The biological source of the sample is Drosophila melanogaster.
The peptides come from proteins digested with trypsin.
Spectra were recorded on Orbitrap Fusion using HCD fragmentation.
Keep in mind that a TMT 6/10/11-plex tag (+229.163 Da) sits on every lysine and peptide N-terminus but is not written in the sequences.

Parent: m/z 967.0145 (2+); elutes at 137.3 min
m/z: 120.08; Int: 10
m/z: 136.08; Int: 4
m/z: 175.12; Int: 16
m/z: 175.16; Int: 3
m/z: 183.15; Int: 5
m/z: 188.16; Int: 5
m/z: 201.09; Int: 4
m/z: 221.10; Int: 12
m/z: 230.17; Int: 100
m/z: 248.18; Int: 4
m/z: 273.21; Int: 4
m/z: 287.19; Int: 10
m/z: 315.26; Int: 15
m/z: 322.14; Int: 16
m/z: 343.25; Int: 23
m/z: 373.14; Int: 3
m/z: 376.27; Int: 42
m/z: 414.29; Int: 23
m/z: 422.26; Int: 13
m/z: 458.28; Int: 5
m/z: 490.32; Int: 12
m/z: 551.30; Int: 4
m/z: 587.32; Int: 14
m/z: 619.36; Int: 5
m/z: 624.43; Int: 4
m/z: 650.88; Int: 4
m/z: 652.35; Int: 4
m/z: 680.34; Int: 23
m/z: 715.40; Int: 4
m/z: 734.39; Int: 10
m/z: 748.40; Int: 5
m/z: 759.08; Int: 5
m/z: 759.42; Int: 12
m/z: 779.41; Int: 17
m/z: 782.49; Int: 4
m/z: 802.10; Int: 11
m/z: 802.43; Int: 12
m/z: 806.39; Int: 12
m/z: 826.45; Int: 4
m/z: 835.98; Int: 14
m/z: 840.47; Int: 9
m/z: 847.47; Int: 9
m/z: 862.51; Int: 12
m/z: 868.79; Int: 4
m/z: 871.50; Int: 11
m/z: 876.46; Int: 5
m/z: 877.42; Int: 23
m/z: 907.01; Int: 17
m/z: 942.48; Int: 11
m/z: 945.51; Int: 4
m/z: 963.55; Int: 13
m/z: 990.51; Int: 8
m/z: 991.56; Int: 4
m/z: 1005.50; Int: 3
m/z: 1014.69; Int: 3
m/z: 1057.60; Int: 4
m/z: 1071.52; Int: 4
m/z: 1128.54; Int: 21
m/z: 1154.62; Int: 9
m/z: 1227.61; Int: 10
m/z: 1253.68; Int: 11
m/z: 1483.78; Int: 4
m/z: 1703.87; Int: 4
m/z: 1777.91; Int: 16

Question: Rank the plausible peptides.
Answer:
1) GYTEVYEGVLSAFIR (confidence 0.99)

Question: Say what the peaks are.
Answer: 120.08 is Imm-F; 136.08 is Imm-Y; 175.12 is y1; 230.17 is tag ion; 287.19 is b1; 422.26 is a2; 551.30 is b3; 652.35 is a4; 680.34 is b4; 779.41 is b5; 862.51 is y8; 942.48 is b6; 991.56 is y9; 1071.52 is b7; 1128.54 is b8; 1154.62 is y10; 1227.61 is b9; 1253.68 is y11; 1483.78 is y13

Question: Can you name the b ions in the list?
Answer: b1, b3, b4, b5, b6, b7, b8 and b9.

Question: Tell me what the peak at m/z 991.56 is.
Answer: The m/z 991.56 peak is y9, meaning the last 9 residues (EGVLSAFIR), charge 1+.

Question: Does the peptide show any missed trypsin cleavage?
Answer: No, none.

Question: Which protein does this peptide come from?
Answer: AT20832p (CG16898, Q8T8W7), residues 191 to 205 (not unique: other genes encoding it, 1).